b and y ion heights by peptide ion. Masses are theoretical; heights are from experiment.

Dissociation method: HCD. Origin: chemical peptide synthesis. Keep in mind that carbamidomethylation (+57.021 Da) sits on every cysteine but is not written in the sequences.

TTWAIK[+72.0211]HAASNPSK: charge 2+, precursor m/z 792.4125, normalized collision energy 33
811.41/100% "y8"
331.20/90% "y3"
1011.52/71% "y9"
691.36/58% "y12^2"
674.35/57% "y7"
460.22/55% "b4"
1195.64/41% "y11"
603.31/40% "y6"
1124.61/38% "y10"
1052.55/29% "b9"
389.18/27% "b3"
147.11/26% "y1"
234.14/23% "y2"
1253.63/22% "b11"
203.10/20% "b2"
910.48/18% "b7"
445.24/18% "y4"
1381.72/17% "y12"
981.52/15% "b8"
532.27/13% "y5"
573.30/11% "b5"

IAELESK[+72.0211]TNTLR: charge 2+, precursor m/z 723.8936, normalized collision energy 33
891.49/100% "y7"
1020.53/91% "y8"
185.13/68% "b2"
314.17/55% "b3"
1133.62/54% "y9"
604.34/43% "y5"
175.12/38% "y1"
1262.66/34% "y10"
804.46/21% "y6"
1333.70/19% "y11"
503.29/15% "y4"
288.20/10% "y2"
389.25/6% "y3"
427.26/5% "b4"
1159.58/5% "b10"
567.31/3% "y9^2"
556.30/2% "b5"

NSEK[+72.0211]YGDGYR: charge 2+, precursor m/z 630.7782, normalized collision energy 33
175.12/100% "y1"
730.32/74% "y6"
567.25/47% "y5"
930.43/41% "y7"
395.20/37% "y3"
1059.47/20% "y8"
202.08/14% "b2"
331.12/12% "b3"
510.23/6% "y4"
465.72/3% "y7^2"
1146.51/3% "y9"
338.18/3% "y2"
531.24/2% "b4"

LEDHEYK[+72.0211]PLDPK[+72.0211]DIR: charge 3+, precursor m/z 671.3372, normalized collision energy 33
700.40/100% "y5"
288.20/38% "y2"
987.44/33% "b7"
1025.56/28% "y8"
815.43/26% "y6"
787.33/22% "b6"
624.26/18% "b5"
350.70/15% "y5^2"
175.12/14% "y1"
928.51/6% "y7"
603.35/6% "y4"
542.75/5% "b8^2"
494.22/5% "b7^2"
495.22/5% "b4"
403.23/4% "y3"
513.28/3% "y8^2"
408.22/2% "y6^2"
243.13/2% "b2"
1197.58/2% "b9"
1312.61/2% "b10"
613.34/1% "y9^2"
302.18/1% "y4^2"

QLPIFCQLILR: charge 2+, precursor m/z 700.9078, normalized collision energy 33
1159.67/100% "y9"
949.53/60% "y7"
802.46/20% "y6"
580.34/17% "y9^2"
1062.61/15% "y8"
175.12/10% "y1"
242.15/7% "b2"
642.43/7% "y5"
288.20/5% "y2"
401.29/5% "y3"
514.37/5% "y4"
759.39/4% "b6"
339.20/2% "b3"
475.27/1% "y7^2"

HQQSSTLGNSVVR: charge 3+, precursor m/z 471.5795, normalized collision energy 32
631.35/100% "y6"
175.12/57% "y1"
574.33/27% "y5"
394.18/23% "b3"
460.29/23% "y4"
669.30/22% "b6"
266.12/21% "b2"
744.44/21% "y7"
274.19/15% "y2"
373.26/15% "y3"
481.22/13% "b4"
241.11/9% "b4^2"
845.48/5% "y8"
782.38/4% "b7"
197.60/3% "b3^2"
335.15/2% "b6^2"
568.25/2% "b5"
839.40/2% "b8"
287.67/2% "y5^2"
372.72/2% "y7^2"
423.25/1% "y8^2"
520.74/1% "b10^2"
477.23/1% "b9^2"
230.65/1% "y4^2"
391.69/1% "b7^2"
420.20/1% "b8^2"
932.52/1% "y9"
953.44/1% "b9"

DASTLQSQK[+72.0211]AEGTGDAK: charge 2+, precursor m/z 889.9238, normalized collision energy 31
187.07/100% "b2"
488.24/97% "b5"
548.27/86% "y6"
218.15/85% "y2"
748.35/65% "y8"
703.33/64% "b7"
375.15/57% "b4"
147.11/53% "y1"
390.20/45% "y4"
491.25/38% "y5"
832.41/33% "y16^2"
948.46/32% "y9"
616.29/27% "b6"
274.10/27% "b3"
1163.55/21% "y11"
1291.61/20% "y12"
677.31/19% "y7"
1231.58/15% "b11"
538.76/10% "y10^2"
1076.52/5% "y10"
1031.50/4% "b9"
753.38/2% "y14^2"

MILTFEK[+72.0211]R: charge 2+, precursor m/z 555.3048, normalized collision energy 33
865.48/100% "y6"
752.39/58% "y5"
245.13/34% "b2"
175.12/30% "y1"
651.35/29% "y4"
375.24/15% "y2"
978.56/10% "y7"
504.28/8% "y3"
358.22/6% "b3"
326.18/2% "y4^2"
459.26/1% "b4"
735.37/1% "b6"

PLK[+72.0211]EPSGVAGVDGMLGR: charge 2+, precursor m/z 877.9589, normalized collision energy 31
1215.61/100% "y13"
411.26/61% "b3"
540.30/56% "b4"
533.29/28% "y5"
1344.66/24% "y14"
175.12/20% "y1"
875.44/16% "y9"
211.14/16% "b2"
232.14/14% "y2"
1118.56/13% "y12"
608.31/10% "y13^2"
974.51/7% "y10"
804.40/7% "y8"
637.36/5% "b5"
1544.77/5% "y15"
880.48/5% "b8"
345.22/5% "y3"
672.83/4% "y14^2"
648.31/4% "y6"
640.33/4% "b13^2"
772.89/4% "y15^2"
762.39/3% "b15^2"
476.26/3% "b9^2"
476.26/3% "y4"
951.51/2% "b9"
747.38/2% "y7"
781.41/1% "b7"
724.39/1% "b6"
438.22/1% "y9^2"
1031.53/1% "y11"

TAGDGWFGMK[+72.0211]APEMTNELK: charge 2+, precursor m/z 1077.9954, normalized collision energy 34
961.47/100% "y8"
1032.50/58% "y9"
1420.68/42% "y12"
147.11/34% "y1"
604.33/33% "y5"
1232.62/33% "y10"
345.14/29% "b4"
735.37/25% "y6"
260.20/22% "y2"

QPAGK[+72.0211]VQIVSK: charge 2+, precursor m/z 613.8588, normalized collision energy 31
147.11/100% "y1"
226.12/77% "b2"
574.36/75% "y5"
234.14/47% "y2"
673.42/37% "y6"
354.18/32% "b4"
333.21/29% "y3"
1001.60/27% "y9"
549.83/24% "y10^2"
930.56/15% "y8"
446.30/13% "y4"
653.36/7% "b6"
873.54/5% "y7"
894.50/4% "b8"
391.21/2% "b7^2"
1080.60/2% "b10"
465.78/1% "y8^2"
497.29/1% "b9^2"

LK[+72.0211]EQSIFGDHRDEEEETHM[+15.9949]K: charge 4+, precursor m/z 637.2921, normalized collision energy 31
888.37/100% "y14^2"
314.21/75% "b2"
814.83/65% "y13^2"
658.34/52% "b5"
728.81/44% "y11^2"
294.15/41% "y2"
592.58/36% "y14^3"
486.21/33% "y11^3"
629.29/30% "b15^3"
571.31/29% "b4"
744.99/26% "y18^3"
988.43/21% "y16^2"
443.25/19% "b3"
147.11/16% "y1"
532.25/14% "y4"
431.21/13% "y3"
771.42/11% "b6"
811.69/11% "y19^3"
586.28/9% "b14^3"
786.32/8% "y12^2"
944.91/7% "y15^2"
329.67/7% "b5^2"
286.16/7% "b4^2"
660.28/6% "y10^2"
1052.46/5% "y17^2"
918.49/5% "b7"
701.97/5% "y17^3"
543.56/5% "y13^3"
630.28/5% "y15^3"
1048.43/3% "y8"
1116.98/3% "y18^2"
1163.45/2% "y9"
800.69/2% "b19^3"
919.38/2% "y7"
1058.48/2% "b17^2"
543.26/2% "b13^3"
1007.95/2% "b16^2"
524.55/2% "y12^3"
221.10/2% "y5^3"
386.22/1% "b6^2"
524.72/1% "y8^2"
943.43/1% "b15^2"
500.25/1% "b12^3"
266.63/1% "y4^2"
459.75/1% "b7^2"
749.87/1% "b12^2"

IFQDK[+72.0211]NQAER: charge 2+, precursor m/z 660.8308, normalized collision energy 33
1060.50/100% "y8"
932.44/99% "y7"
817.42/43% "y6"
617.30/36% "y5"
175.12/28% "y1"
1207.57/26% "y9"
375.20/22% "y3"
261.16/18% "b2"
503.26/14% "y4"
818.40/10% "b6"
304.16/8% "y2"
530.75/8% "y8^2"
604.29/6% "y9^2"
389.22/4% "b3"
409.21/3% "y6^2"
504.25/2% "b4"